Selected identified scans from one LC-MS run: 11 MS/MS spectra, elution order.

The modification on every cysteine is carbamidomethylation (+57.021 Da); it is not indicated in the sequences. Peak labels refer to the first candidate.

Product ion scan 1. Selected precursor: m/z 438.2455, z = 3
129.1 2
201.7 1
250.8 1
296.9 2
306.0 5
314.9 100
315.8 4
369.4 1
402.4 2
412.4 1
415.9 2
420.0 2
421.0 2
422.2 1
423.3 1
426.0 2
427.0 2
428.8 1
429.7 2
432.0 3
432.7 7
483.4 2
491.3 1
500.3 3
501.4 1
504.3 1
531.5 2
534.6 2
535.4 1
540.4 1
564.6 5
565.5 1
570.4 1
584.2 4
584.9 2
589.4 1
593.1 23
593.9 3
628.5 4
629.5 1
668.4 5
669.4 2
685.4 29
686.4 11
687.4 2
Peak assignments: 314.9 = y5++, 531.5 = y4, 534.6 = b10++, 564.6 = y10++, 593.1 = y11++, 628.5 = y5, 629.5 = y5 isotope, 668.4 = b7-NH3, 669.4 = b7-NH3 isotope, 685.4 = b7, 686.4 = b7 isotope
Sequence: KGPSISDPERVK
Posterior probability: 99%
Mass error: +0.0 ppm

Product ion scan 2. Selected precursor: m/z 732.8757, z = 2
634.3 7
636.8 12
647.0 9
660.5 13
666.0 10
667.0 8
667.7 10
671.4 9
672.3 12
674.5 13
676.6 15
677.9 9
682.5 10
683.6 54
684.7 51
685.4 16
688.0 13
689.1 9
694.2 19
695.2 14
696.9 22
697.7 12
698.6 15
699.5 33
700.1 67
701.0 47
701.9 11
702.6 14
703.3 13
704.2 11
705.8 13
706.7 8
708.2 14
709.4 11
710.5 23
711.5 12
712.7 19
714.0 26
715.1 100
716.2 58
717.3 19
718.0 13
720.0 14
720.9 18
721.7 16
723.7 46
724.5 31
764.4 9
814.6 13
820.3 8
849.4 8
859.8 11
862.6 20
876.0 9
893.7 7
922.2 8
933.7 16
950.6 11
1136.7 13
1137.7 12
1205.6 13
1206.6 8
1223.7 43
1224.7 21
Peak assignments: 699.5 = b7-H2O, 723.7 = p-H2O++, 849.4 = y7, 950.6 = y8, 1136.7 = y10, 1137.7 = y10 isotope, 1205.6 = b11, 1223.7 = y11, 1224.7 = y11 isotope
Sequence: LKSGETTTEEEIK
Posterior probability: 99%
Mass error: +0.9 ppm

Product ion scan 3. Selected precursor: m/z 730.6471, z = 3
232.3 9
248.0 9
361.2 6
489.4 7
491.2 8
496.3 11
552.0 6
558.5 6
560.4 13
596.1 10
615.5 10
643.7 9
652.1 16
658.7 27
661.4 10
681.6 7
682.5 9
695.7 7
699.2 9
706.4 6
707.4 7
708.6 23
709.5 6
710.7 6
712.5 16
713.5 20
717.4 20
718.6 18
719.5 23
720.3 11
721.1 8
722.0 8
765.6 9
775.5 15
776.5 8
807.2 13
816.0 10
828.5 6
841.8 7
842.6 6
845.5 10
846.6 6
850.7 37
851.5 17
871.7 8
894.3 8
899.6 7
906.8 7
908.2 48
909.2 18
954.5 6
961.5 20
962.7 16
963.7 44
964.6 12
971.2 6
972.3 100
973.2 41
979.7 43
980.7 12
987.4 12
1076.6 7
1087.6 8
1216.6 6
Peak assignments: 248.0 = b2, 361.2 = y2, 489.4 = y3, 491.2 = b4, 560.4 = y4, 615.5 = b11++, 652.1 = y11++, 661.4 = y5, 706.4 = a6, 708.6 = b13++, 765.6 = b14++, 775.5 = y6, 776.5 = y6 isotope, 807.2 = y14++ or b15-H2O++, 816.0 = b15++, 850.7 = y15++, 908.2 = y16++, 961.5 = y8, 972.3 = y17++, 1076.6 = y9
Sequence: SCQDSRPGPEDGENTAQWR
Posterior probability: 99%
Mass error: +0.1 ppm

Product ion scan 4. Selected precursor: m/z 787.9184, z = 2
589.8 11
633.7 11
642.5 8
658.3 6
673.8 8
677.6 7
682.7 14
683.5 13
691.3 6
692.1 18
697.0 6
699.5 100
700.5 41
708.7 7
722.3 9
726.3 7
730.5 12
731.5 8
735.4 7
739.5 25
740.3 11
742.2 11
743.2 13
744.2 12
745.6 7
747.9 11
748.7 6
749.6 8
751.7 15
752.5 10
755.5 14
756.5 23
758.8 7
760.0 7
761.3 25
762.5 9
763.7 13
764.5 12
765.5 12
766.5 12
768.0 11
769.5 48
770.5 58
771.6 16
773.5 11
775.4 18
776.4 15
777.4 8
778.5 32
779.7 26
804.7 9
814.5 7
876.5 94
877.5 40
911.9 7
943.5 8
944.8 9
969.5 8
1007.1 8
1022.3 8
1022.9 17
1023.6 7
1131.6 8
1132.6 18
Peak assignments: 699.5 = y6, 700.5 = y6 isotope, 761.3 = b7, 762.5 = b7 isotope, 778.5 = p-H2O++, 814.5 = y7, 876.5 = b8, 877.5 = b8 isotope, 943.5 = y8
Sequence: FLSAGREDPTQVVR
Posterior probability: 90%
Mass error: +0.6 ppm

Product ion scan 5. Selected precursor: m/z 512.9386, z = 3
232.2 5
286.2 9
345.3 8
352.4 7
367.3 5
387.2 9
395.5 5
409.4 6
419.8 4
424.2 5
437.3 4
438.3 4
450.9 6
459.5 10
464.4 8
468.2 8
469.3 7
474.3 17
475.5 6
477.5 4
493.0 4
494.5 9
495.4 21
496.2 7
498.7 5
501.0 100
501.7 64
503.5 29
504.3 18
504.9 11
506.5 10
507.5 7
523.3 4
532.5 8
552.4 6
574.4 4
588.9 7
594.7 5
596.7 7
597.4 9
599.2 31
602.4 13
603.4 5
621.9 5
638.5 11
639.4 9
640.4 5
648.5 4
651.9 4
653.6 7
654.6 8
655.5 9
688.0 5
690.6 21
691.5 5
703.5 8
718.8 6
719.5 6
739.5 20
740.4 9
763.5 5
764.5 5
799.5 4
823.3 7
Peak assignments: 232.2 = y2, 345.3 = y3, 352.4 = y6++, 459.5 = b8-H2O++, 474.3 = y4, 475.5 = y4 isotope, 477.5 = y8++, 532.5 = b9++, 602.4 = y5, 603.4 = y5 isotope, 648.5 = y11++, 703.5 = y6
Sequence: IKLDNYSTQELGR
Posterior probability: 99%
Mass error: -0.3 ppm

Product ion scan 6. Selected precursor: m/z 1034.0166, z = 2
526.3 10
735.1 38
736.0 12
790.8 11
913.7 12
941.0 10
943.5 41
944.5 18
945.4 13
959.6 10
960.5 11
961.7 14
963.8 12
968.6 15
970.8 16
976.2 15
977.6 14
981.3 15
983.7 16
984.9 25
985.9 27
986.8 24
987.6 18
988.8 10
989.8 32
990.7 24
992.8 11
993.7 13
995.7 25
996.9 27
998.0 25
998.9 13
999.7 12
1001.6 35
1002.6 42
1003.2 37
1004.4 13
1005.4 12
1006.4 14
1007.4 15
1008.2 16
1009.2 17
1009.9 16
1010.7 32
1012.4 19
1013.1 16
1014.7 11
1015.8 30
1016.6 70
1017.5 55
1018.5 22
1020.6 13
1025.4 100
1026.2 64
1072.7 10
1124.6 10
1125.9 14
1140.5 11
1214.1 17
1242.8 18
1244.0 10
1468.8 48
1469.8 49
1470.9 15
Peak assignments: 735.1 = y13++, 913.7 = y16++, 943.5 = y8, 944.5 = y8 isotope, 977.6 = b9-H2O, 995.7 = b9, 1025.4 = p-H2O++, 1072.7 = y9, 1124.6 = b10, 1242.8 = y11, 1468.8 = y13, 1469.8 = y13 isotope
Sequence: QLEVEPEGLEPEAENKQK
Posterior probability: 90%
Mass error: +0.9 ppm

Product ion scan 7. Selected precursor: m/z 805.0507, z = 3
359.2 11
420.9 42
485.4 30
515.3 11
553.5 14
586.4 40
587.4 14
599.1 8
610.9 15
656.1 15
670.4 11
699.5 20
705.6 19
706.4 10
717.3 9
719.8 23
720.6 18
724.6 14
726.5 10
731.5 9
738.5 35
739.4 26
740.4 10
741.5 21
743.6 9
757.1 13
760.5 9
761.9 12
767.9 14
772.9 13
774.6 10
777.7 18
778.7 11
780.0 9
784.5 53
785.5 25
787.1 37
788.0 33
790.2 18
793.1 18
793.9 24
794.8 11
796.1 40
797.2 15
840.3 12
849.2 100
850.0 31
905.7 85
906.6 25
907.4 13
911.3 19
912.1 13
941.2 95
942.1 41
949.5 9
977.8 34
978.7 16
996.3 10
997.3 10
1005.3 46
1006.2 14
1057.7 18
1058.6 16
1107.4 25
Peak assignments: 420.9 = y7++, 485.4 = y8++, 515.3 = b5-H2O, 599.1 = y10++, 656.1 = y11++, 717.3 = b7, 719.8 = y12++ or y18+++, 738.5 = y19+++, 743.6 = y6, 784.5 = y13++, 849.2 = y14++, 905.7 = y15++, 941.2 = y16++, 1005.3 = y17++, 1107.4 = y19++
Sequence: EAGFQALEEQNQVEPREPEGR
Posterior probability: 99%
Mass error: -0.1 ppm

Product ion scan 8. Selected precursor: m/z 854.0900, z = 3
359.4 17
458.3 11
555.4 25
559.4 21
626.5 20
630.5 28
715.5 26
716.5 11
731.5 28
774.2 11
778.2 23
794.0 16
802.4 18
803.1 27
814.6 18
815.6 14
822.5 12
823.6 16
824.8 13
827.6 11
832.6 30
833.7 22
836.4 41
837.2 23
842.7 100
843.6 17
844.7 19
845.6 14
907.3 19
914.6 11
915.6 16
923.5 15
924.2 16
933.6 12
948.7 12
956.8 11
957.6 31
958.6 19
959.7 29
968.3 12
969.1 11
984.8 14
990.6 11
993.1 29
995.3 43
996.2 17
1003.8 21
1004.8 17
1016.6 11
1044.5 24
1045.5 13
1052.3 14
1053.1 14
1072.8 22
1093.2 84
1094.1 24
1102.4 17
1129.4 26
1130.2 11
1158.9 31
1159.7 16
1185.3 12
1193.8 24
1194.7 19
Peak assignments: 715.5 = y6, 716.5 = y6 isotope, 802.4 = y14++, 823.6 = b14++, 844.7 = y7, 915.6 = y8, 923.5 = b16++, 957.6 = b8, 958.6 = b8 isotope, 1044.5 = y9, 1045.5 = y9 isotope, 1072.8 = b19++, 1129.4 = b20++, 1193.8 = b21++
Sequence: SLQKENQEPLGYEEAEGQILER
Posterior probability: 90%
Mass error: +1.1 ppm

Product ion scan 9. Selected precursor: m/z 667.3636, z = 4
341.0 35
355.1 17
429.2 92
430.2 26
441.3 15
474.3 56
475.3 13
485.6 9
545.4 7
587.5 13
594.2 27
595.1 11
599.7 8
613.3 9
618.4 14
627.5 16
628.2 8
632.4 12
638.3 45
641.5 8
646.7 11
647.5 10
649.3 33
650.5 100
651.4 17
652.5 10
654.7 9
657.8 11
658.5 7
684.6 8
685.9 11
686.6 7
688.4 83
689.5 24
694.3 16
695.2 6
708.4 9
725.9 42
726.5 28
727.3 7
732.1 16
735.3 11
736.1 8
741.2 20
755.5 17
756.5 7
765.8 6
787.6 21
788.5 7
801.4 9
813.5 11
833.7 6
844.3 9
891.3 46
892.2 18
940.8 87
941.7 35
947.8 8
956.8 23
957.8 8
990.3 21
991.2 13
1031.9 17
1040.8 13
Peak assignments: 474.3 = y4 or b4, 545.4 = b5, 587.5 = y5, 638.3 = y18+++, 641.5 = y12-H2O++, 649.3 = b12++, 650.5 = y12++, 684.6 = b13++, 688.4 = y6, 689.5 = y6 isotope, 741.2 = b14++, 755.5 = b7, 756.5 = b7 isotope, 787.6 = y7, 788.5 = y7 isotope, 833.7 = b16++, 891.3 = b17++, 940.8 = b18++, 956.8 = y18++, 990.3 = b19++, 1040.8 = b20++
Sequence: VKDMAPLPESEVALGKDVVTLPETK
Posterior probability: 99%
Mass error: +0.2 ppm

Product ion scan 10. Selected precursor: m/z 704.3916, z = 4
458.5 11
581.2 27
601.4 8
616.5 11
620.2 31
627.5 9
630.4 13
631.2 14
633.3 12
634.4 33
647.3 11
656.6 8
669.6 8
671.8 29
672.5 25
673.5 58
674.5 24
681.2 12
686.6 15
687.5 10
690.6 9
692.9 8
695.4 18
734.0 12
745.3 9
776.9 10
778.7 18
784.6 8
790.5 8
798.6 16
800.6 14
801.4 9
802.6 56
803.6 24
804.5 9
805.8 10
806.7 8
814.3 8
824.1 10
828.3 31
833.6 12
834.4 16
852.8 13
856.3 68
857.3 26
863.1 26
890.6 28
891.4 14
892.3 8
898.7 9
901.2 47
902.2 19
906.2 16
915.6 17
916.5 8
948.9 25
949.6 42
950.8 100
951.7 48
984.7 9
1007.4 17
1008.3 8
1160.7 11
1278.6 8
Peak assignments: 458.5 = y9++, 601.4 = b17+++, 616.5 = y6, 630.4 = b12++, 634.4 = b18+++, 656.6 = y7-NH3, 673.5 = y7, 674.5 = y7 isotope, 681.2 = b13++, 745.3 = b14++, 778.7 = y15++, 802.6 = y8, 803.6 = y8 isotope, 828.3 = y16++, 901.2 = b17++, 906.2 = y18++ or y26+++, 915.6 = y9, 916.5 = y9 isotope, 950.8 = b18++, 1007.4 = b19++, 1160.7 = b11, 1278.6 = b25++
Sequence: VFIYHGSSLGVVTKPSQVLEGEAVGIK
Posterior probability: 99%
Mass error: +1.6 ppm

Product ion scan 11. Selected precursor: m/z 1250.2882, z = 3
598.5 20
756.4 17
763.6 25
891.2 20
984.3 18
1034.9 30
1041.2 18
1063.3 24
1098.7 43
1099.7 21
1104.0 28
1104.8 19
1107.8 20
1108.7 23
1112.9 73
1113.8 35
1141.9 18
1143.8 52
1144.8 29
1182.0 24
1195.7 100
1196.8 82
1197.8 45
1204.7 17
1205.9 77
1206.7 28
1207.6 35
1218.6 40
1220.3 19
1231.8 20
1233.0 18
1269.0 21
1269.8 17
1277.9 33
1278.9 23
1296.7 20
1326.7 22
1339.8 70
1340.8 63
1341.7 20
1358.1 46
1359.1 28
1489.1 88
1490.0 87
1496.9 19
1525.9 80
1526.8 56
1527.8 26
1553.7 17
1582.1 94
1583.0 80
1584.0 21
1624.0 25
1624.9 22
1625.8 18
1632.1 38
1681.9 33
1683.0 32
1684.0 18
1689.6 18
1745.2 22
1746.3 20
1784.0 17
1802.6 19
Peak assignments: 598.5 = y5-H2O or y10++, 756.4 = b7-NH3, 763.6 = y13++, 891.2 = y16++, 1034.9 = b19++, 1041.2 = y19++, 1063.3 = b20++, 1098.7 = y9, 1099.7 = y9 isotope, 1112.9 = b21++, 1195.7 = y10, 1196.8 = y10 isotope, 1205.9 = b22++, 1269.0 = b24-H2O++, 1277.9 = b24++, 1339.8 = y12, 1340.8 = y12 isotope, 1489.1 = y27++, 1525.9 = y13, 1526.8 = y13 isotope, 1553.7 = y28++, 1582.1 = y29++, 1624.0 = b30++, 1624.9 = y14, 1625.8 = y14 isotope, 1681.9 = y15, 1683.0 = y15 isotope, 1745.2 = y32++ or b32++, 1784.0 = b16
Sequence: LFNLVGEPSIHCTSIDGQVGVWSGPPPQCIELNK
Posterior probability: 90%
Mass error: +1.0 ppm

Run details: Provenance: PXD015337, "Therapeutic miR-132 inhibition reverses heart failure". The sample comes from Rattus norvegicus. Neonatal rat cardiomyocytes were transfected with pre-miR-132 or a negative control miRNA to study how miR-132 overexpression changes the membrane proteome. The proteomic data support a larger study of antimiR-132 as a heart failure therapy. The digesting enzyme was trypsin. Which instrument? Orbitrap Fusion Lumos. Low-resolution MS/MS; allow 0.5 m/z on fragment masses.